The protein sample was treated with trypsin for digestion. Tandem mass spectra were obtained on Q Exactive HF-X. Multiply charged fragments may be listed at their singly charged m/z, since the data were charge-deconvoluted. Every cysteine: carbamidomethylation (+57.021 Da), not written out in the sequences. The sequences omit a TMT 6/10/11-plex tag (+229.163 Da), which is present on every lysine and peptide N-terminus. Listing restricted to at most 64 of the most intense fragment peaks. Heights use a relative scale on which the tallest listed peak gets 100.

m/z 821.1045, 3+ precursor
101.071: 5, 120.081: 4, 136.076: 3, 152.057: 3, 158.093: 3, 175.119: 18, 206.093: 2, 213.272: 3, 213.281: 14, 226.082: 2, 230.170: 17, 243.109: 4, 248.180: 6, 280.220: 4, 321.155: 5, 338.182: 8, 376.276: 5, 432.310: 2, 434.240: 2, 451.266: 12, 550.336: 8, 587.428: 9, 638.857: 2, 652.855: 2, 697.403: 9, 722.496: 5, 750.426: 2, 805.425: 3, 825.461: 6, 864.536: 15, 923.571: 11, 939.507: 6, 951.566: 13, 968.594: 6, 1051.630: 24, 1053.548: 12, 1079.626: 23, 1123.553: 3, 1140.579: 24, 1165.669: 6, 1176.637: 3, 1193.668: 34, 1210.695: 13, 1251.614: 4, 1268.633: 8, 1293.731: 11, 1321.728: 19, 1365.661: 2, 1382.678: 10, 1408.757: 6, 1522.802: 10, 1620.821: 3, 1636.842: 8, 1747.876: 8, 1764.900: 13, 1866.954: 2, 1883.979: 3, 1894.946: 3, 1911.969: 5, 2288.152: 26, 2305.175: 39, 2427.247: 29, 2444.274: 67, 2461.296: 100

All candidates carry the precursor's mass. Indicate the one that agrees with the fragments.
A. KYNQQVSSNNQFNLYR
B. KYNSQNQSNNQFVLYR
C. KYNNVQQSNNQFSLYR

KYNSQNQSNNQFVLYR, listed as B. Matched b and y fragment ions: 6 for A, 22 for B and 5 for C.

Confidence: near certain, 99%
What each peak is: 2461.296 (prec) | 1193.668 (b6) | 1051.630 (a5) | 1140.579 (y9) | 1079.626 (b5) | 1321.728 (b7) | 175.119 (y1) | 230.170 (cleaved tag) | 864.536 (b3) | 951.566 (b4) | 1764.900 (b11) | 1053.548 (y8) | 451.266 (y3) | 1293.731 (a7) | 923.571 (a4) | 1522.802 (b9) | 1382.678 (y11) | 697.403 (y5) | 587.428 (b1) | 1747.876 (b11-NH3) | 1636.842 (b10) | 338.182 (y2) | 1268.633 (y10) | 550.336 (y4) | 1165.669 (a6) | 1408.757 (b8) | 825.461 (y6) | 939.507 (y7) | 722.496 (a2) | 321.155 (y2-NH3) | 101.071 (imm. Q) | 1911.969 (b12) | 120.081 (imm. F) | 243.109 (int QN) | 1251.614 (y10-NH3) | 1883.979 (a12) | 1894.946 (b12-NH3) | 1176.637 (b6-NH3) | 136.076 (imm. Y) | 1123.553 (y9-NH3) | 158.093 (y1-NH3) | 652.855 (b7-NH3++) | 1365.661 (y11-NH3) | 434.240 (y3-NH3)